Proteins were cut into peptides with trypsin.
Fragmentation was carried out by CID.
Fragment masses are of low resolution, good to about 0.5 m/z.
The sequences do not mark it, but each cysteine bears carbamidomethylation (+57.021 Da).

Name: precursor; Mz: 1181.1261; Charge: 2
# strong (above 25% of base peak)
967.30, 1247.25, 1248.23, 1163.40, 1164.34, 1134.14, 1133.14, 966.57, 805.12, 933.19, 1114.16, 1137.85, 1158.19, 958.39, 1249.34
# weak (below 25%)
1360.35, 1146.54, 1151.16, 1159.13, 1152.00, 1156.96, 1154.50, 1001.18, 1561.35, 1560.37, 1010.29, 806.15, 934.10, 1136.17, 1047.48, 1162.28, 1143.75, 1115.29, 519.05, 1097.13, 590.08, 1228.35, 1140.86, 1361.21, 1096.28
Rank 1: IDLSPFQSLINSLQNTASSVAR
Probability: 0.90
Other possibilities: none
Chemical formula: C102H169N29O35 | Error: +1.7 ppm | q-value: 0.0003
Peaks accounted for: 967.30 = y18++; 1247.25 = y12; 1248.23 = y12 M+1; 1133.14 = y11; 805.12 = y8; 933.19 = y9; 1114.16 = b10; 1360.35 = y13; 1001.18 = b9; 1561.35 = y15 M+1; 1560.37 = y15; 1010.29 = y19++; 806.15 = y8 M+1; 934.10 = y9 M+1; 1115.29 = b10 M+1; 519.05 = y5; 1097.13 = b10-NH3; 590.08 = y6; 1228.35 = b11; 1361.21 = y13 M+1; 1096.28 = b10-H2O